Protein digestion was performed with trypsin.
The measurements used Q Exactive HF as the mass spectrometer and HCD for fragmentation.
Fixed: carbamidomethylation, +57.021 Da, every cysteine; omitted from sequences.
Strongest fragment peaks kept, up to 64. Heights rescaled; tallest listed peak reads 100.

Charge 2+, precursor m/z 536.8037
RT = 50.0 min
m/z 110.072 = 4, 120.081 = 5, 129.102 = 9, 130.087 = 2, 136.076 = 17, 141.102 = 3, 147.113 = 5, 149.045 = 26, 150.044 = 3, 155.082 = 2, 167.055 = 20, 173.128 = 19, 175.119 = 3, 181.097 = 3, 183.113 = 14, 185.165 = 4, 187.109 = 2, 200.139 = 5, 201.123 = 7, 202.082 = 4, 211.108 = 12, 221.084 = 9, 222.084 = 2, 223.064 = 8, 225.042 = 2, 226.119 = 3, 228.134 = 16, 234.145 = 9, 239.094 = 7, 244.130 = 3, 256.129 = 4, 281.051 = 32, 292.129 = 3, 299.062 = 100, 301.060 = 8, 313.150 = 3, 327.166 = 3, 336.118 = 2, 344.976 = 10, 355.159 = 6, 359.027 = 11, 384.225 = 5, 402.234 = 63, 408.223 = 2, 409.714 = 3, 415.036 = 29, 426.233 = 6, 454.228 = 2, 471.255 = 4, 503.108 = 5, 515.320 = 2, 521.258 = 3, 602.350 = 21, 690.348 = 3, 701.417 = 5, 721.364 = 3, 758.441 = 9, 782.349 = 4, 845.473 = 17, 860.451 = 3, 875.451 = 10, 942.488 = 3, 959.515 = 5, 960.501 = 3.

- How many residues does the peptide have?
  11 residues long.

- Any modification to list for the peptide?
  None.

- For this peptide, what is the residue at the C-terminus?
  Lysine, i.e. K.

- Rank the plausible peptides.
  LNSGVSIPASK, secure, 99%

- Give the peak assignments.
  y1-H2O 129.102, y1-NH3 130.087, y1 147.113, a2 200.139, b2-NH3 211.108, int SGV-H2O 226.119, b2 228.134, y2 234.145, int SGV 244.130, int PAS 256.129, b4-NH3 355.159, y4-H2O 384.225, y4 402.234, b5-NH3 454.228, b5 471.255, y5 515.320, y6 602.350, y7 701.417, y8 758.441, y9 845.473, y10-NH3 942.488, y10 959.515

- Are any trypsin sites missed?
  No, none.

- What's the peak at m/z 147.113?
  That peak, m/z 147.113, is y1: the last residue (K), charge 1+.

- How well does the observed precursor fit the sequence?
  The theoretical value, m/z 536.8035, yields a relative error of +0.4 ppm.